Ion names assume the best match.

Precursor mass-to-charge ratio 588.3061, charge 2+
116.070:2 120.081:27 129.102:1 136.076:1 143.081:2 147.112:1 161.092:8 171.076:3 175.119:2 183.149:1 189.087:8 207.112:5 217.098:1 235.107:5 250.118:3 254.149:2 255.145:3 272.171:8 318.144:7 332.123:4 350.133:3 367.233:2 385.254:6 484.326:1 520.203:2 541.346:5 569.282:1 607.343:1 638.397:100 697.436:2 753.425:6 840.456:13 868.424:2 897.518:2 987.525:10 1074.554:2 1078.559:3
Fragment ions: y1 175.119; y2 272.171; y3 385.254; y4 484.326; y5 541.346; y6 638.397; y7 753.425; y8 840.456; y9 987.525; y10 1074.554; b2 189.087; y2-NH3 255.145; b2-H2O 171.076; b3-H2O 318.144; b5-H2O 520.203; a2 161.092; SF-CO internal 207.112; SF-H2O internal 217.098; SF internal 235.107; PGV internal 254.149; FSD-H2O internal 332.123; FSD internal 350.133; PGVI internal 367.233; immonium F 120.081
Putative IDs: {"TSFSDPGVIPR": "50%", "TSFSDPGVLPR": "50%"}
Observed mass: 1174.598 Da

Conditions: Digestion protease: trypsin. Measured on Orbitrap Fusion Lumos.